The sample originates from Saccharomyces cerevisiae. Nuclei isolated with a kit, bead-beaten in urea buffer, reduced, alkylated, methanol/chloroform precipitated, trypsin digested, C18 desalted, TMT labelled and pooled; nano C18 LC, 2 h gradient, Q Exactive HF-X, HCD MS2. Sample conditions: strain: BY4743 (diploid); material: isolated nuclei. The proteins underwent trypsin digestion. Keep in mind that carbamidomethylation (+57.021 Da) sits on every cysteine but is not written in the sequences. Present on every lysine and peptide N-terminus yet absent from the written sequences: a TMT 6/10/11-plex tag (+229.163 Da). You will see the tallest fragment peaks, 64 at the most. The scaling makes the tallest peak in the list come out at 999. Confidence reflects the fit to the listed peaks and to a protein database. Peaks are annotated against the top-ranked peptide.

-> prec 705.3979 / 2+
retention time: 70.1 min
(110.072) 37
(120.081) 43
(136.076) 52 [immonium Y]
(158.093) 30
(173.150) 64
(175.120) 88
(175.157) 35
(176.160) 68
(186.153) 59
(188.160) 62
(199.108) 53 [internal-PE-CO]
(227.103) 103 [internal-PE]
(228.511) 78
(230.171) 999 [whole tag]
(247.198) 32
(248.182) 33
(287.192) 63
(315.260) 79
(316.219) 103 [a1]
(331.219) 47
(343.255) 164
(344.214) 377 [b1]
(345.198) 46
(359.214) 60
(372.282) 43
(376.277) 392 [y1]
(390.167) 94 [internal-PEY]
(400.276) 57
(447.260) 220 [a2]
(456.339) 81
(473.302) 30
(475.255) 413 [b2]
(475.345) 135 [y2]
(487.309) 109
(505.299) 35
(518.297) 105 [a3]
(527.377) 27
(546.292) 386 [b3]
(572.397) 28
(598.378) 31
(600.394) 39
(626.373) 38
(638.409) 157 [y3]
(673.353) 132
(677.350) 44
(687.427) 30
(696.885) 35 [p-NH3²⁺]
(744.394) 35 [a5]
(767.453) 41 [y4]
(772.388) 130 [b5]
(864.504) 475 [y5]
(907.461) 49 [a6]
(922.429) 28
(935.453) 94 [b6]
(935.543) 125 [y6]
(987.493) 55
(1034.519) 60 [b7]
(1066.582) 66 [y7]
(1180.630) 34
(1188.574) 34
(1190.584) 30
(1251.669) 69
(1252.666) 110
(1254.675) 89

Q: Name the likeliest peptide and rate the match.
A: {"NMAPEYVK": "99%"}

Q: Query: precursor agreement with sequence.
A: The error is +1.6 ppm relative to the theoretical m/z of 705.3968.